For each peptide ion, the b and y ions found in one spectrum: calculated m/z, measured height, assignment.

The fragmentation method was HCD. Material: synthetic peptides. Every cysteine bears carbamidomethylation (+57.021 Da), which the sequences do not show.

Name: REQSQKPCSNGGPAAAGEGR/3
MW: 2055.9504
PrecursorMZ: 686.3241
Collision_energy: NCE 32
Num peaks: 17
232.140 38 y2
364.688 18 y8²⁺
427.728 17 b7²⁺
489.242 32 y5
560.279 24 y6
629.300 57 b5
631.316 17 y7
650.789 75 y14²⁺
665.302 19 b12²⁺
728.369 58 y8
757.395 100 b6
785.390 41 y9
842.411 71 y10
913.416 18 b18²⁺
1043.486 39 y12
1300.570 28 y14
1329.596 16 b12

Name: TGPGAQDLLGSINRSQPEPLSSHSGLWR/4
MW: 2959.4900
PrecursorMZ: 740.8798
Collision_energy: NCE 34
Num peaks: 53
159.076 14 b2
175.119 23 y1
256.129 6 b3
313.151 13 b4
348.186 1 y9³⁺
361.198 8 y2
378.201 37 y6²⁺
384.188 19 b5
421.717 16 y7²⁺
465.233 27 y8²⁺
474.282 3 y3
512.246 6 b6
521.775 5 y9²⁺
531.304 36 y4
570.301 100 y10²⁺
618.336 86 y5
627.273 7 b7
634.823 2 y11²⁺
655.341 7 y17³⁺
683.349 21 y12²⁺
684.352 14 y18³⁺
690.865 3 b14²⁺
703.359 32 y19³⁺
734.381 3 b15²⁺
740.357 6 b8
741.054 21 y20³⁺
755.395 35 y6
778.749 9 y21³⁺
790.894 2 y14²⁺
798.410 3 b16²⁺
817.091 10 y22³⁺
842.427 30 y7
853.441 4 b9
859.777 4 y23³⁺
868.945 2 y15²⁺
883.456 3 y24³⁺
902.463 7 y25³⁺
911.458 9 b18²⁺
925.966 14 y16²⁺
929.459 65 y8
929.467 65 b27³⁺
934.814 3 y26³⁺
982.508 8 y17²⁺
1026.025 13 y18²⁺
1042.543 12 y9
1054.535 83 y19²⁺
1103.559 4 b22²⁺
1111.077 40 y20²⁺
1139.596 69 y10
1167.619 16 y21²⁺
1225.133 12 y22²⁺
1268.638 4 y11
1365.691 14 y12

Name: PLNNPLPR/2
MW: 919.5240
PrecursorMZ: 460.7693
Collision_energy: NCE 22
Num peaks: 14
175.119 2 y1
211.144 37 b2
272.172 21 y2
325.187 22 b3
355.701 2 y6²⁺
385.256 4 y3
412.243 4 y7²⁺
439.230 28 b4
482.309 71 y4
536.283 2 b5
596.352 24 y5
649.367 6 b6
710.394 100 y6
823.478 27 y7

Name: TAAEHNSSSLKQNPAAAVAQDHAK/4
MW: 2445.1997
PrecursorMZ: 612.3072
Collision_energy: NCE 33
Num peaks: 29
147.113 6 y1
173.092 16 b2
218.150 4 y2
335.169 9 y6²⁺
355.209 14 y3
384.704 9 y7²⁺
420.222 5 y8²⁺
456.888 7 b13³⁺
470.236 11 y4
489.239 18 b14³⁺
512.918 8 b15³⁺
536.597 7 b16³⁺
598.294 22 y5
669.331 83 y6
684.829 100 b13²⁺
692.019 5 y20³⁺
711.306 5 b7
724.884 6 y14²⁺
758.712 10 y22³⁺
768.400 37 y7
768.874 13 b15²⁺
804.392 28 b16²⁺
839.437 33 y8
839.911 25 b17²⁺
885.370 5 b9
910.474 36 y9
981.511 5 y10
998.454 13 b10
1078.564 6 y11

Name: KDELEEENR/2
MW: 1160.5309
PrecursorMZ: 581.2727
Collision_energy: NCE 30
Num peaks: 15
175.119 8 y1
244.129 16 b2
289.162 21 y2
373.172 9 b3
418.204 9 y3
486.256 6 b4
547.247 23 y4
615.298 5 b5
676.290 40 y5
744.341 4 b6
789.374 33 y6
873.384 6 b7
918.416 46 y7
987.427 2 b8
1033.443 100 y8

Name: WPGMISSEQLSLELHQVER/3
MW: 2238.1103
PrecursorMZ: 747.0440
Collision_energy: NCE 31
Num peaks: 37
175.119 32 y1
284.139 12 b2
304.162 16 y2
334.677 28 y5²⁺
341.161 19 b3
391.219 19 y6²⁺
403.230 25 y3
455.741 6 y7²⁺
472.201 11 b4
512.283 14 y8²⁺
531.289 50 y4
555.799 21 y9²⁺
585.285 9 b5
668.347 100 y5
672.317 4 b6
676.370 9 y11²⁺
740.891 4 y12²⁺
759.349 4 b7
781.432 61 y6
784.407 26 y13²⁺
827.923 74 y14²⁺
884.465 34 y15²⁺
888.392 13 b8
910.474 70 y7
949.986 21 y16²⁺
978.496 34 y17²⁺
1016.451 20 b9
1023.558 43 y8
1027.023 51 y18²⁺
1110.590 95 y9
1129.535 7 b10
1216.567 5 b11
1223.674 33 y10
1351.733 13 y11
1480.775 6 y12
1567.807 4 y13
1654.839 11 y14

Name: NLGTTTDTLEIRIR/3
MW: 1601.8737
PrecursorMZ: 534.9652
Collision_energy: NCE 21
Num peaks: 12
228.134 14 b2
279.198 1 y4²⁺
285.156 1 b3
386.203 1 b4
450.785 1 y7²⁺
508.298 1 y8²⁺
557.388 1 y4
558.822 3 y9²⁺
609.346 8 y10²⁺
659.870 9 y11²⁺
688.381 100 y12²⁺
744.923 2 y13²⁺

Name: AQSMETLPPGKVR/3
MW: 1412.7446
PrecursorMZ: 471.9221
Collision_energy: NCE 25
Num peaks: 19
175.119 1 y1
200.103 31 b2
278.682 1 y5²⁺
287.135 5 b3
327.208 56 y6²⁺
383.750 1 y7²⁺
434.274 5 y8²⁺
459.304 3 y4
498.795 16 y9²⁺
556.357 25 y5
564.316 13 y10²⁺
607.832 100 y11²⁺
648.266 4 b6
653.409 88 y6
671.861 3 y12²⁺
761.350 1 b7
766.493 6 y7
867.541 8 y8
996.584 4 y9